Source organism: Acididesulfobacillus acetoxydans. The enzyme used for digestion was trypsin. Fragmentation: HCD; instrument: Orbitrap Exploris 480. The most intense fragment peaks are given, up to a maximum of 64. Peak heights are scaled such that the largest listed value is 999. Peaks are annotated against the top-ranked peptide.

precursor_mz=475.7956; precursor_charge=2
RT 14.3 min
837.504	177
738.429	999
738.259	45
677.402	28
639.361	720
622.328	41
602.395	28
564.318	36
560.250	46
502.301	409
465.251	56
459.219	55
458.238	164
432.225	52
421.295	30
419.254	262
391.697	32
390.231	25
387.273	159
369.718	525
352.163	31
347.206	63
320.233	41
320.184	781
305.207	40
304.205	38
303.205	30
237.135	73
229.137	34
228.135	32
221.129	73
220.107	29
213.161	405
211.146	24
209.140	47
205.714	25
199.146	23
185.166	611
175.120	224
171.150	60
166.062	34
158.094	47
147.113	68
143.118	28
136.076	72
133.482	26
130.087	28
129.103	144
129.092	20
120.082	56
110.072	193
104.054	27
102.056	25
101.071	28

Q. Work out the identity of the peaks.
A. Imm-H (110.07), y1-NH3 (158.09), internal-VV-CO (171.15), y1 (175.12), a2 (185.17), internal-VV (199.15), internal-VH-CO (209.14), b2 (213.16), internal-VH (237.14), y5^2 (320.18), internal-VHD (352.16), y6^2 (369.72), y3 (387.27), y7^2 (419.25), internal-VHDL (465.25), y4 (502.30), b5 (564.32), y5-NH3 (622.33), y5 (639.36), b6 (677.40), y6 (738.43), y7 (837.50)

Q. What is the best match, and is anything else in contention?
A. IVVHDLVR (prob. 99%)

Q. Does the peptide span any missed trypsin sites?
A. It has none.

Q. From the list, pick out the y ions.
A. y1, y3, y4, y5, y6 and y7.

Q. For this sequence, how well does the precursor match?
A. Computed m/z 475.7927, giving +6.0 ppm error.